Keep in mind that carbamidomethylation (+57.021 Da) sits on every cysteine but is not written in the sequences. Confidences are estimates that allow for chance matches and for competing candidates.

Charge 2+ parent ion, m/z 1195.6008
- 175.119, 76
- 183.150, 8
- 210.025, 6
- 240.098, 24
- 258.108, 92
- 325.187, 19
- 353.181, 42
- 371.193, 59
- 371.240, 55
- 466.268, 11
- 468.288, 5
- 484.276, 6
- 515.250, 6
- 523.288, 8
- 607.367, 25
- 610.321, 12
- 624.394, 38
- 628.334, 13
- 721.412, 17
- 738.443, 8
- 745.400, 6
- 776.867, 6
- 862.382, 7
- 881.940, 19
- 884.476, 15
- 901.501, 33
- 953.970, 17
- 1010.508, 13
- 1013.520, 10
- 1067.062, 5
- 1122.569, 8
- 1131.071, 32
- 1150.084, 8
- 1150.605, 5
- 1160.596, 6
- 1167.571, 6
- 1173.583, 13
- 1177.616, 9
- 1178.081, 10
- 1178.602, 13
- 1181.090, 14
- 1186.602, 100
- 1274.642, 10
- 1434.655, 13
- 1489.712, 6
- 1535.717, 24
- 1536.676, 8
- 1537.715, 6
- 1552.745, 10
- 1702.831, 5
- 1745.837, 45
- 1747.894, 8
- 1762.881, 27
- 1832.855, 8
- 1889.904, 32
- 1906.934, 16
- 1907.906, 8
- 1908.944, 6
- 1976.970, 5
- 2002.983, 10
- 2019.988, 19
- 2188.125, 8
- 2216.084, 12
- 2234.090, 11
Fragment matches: y1+ = 175.12 | y3+ = 371.24 | y5+ = 624.39 | y6+ = 738.44 | y7+ = 901.50 | y9+ = 1177.62 | y12+ = 1552.75 | y12++ = 776.87 | y14+ = 1762.88 | y14++ = 881.94 | y16+ = 1906.93 | y16++ = 953.97 | y18++ = 1067.06 | y19++ = 1131.07 | b2+ = 258.11 | b3+ = 371.19 | b4+ = 484.28 | b6+ = 628.33 | b13+ = 1489.71 | b17+ = 2019.99 | b17++ = 1010.51 | b19+ = 2216.08 | y5-NH3+ = 607.37 | y6-NH3+ = 721.41 | y7-NH3+ = 884.48 | y8-NH3+ = 1013.52 | y9-NH3+ = 1160.60 | y10-NH3+ = 1274.64 | y11-NH3+ = 1434.66 | y12-NH3+ = 1535.72 | y14-NH3+ = 1745.84 | y15-NH3+ = 1832.86 | y16-NH3+ = 1889.90 | y19-NH3++ = 1122.57 | b2-H2O+ = 240.10 | b3-H2O+ = 353.18 | b4-H2O+ = 466.27 | b5-H2O+ = 523.29 | b6-H2O+ = 610.32 | prec-H2O++ = 1186.60 | y9+ isotope = 1178.60 | y16+ isotope = 1907.91
Call: EQIIGSPITCNFEYNPRPVR [0.99]
Formula: C105H164N30O32S
Theoretical neutral mass: 2389.1849 Da
Mass error: +0.9 ppm
Measured neutral mass: 2389.187 Da
Order taken from the database: G5-S6, P7-I8, T9-N11, F12-E13, P16-R17, P18-V19

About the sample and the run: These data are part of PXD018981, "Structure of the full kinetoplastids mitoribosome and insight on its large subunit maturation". The study covers Leishmania tarentolae and Trypanosoma cruzi cruzi. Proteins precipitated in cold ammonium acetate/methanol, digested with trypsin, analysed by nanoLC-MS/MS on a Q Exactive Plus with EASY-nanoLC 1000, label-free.